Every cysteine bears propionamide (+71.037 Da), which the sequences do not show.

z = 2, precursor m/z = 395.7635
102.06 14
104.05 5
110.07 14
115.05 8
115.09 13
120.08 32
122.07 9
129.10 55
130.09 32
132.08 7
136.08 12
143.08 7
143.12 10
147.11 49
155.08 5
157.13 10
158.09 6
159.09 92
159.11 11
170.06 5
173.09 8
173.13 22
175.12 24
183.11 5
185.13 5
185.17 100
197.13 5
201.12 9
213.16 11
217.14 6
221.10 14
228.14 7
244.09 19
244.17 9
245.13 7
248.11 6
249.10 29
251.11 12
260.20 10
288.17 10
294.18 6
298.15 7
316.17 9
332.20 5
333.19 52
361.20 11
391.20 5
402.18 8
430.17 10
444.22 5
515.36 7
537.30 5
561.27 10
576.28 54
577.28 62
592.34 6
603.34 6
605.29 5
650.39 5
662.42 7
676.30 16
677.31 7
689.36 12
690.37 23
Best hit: KFLAALK
Match confidence: 80%
Other contenders: KIFAALK (confidence 5%)
The evidence is split between these peptides.
Observed mass: 789.512 Da
Peak assignments (best match): immonium F 120.08, y1-18 129.10, y1-17 130.09, y1 147.11, y2 260.20, y5 515.36, y6 662.42

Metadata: Protease: trypsin. The instrument in this experiment was Q Exactive.